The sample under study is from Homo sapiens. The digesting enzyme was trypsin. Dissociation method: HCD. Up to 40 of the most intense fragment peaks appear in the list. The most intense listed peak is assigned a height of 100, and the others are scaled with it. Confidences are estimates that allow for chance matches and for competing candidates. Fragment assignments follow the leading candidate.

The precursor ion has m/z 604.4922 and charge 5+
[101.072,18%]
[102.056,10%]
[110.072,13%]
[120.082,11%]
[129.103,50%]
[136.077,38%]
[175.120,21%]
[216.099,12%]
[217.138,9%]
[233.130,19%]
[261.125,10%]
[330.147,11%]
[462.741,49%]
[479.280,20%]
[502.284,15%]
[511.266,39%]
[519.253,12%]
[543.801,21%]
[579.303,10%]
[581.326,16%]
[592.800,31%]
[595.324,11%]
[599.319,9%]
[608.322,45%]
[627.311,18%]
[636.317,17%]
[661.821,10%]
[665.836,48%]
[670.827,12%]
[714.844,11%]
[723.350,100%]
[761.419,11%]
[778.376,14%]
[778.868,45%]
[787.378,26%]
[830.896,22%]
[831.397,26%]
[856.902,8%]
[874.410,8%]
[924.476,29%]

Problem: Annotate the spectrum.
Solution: 175.120 is y1 +R | 502.284 is y4 +PVM | 479.280 is y7^2 +WLR | 543.801 is y8^2 +E | 608.322 is y9^2 +E | 665.836 is y10^2 +D | 830.896 is y13^2 +SQD | 874.410 is y14^2 +S | 511.266 is b5 | 924.476 is b8 +HIY | 462.741 is b8^2 | 592.800 is b10^2 +PY | 636.317 is b11^2 +S | 723.350 is b13^2 +SS | 787.378 is b14^2 +Q | 599.319 is y9-H2O^2 | 627.311 is b11-H2O^2 | 670.827 is b12-H2O^2 | 778.376 is b14-H2O^2 | 778.868 is b14-NH3^2 | 216.099 is internal SQ | 233.130 is internal YP-CO | 261.125 is internal YP | 101.072 is immonium Q | 102.056 is immonium E | 110.072 is immonium H | 136.077 is immonium Y | 831.397 is y13^2+i

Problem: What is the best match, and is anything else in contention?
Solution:
* SKASHHIYPYSSSQDDEEWLRPVMR (98%)

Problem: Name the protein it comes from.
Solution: SWI/SNF complex subunit SMARCC1 (SMARCC1, Q92922), residues 200 to 224.

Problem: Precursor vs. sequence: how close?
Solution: Taking 604.4891 as the calculated m/z, the error equals +5.2 ppm.

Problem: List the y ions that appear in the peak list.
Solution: y1, y4, y7, y8, y9, y10, y13 and y14.

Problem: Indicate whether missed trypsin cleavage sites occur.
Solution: 1 (after K2).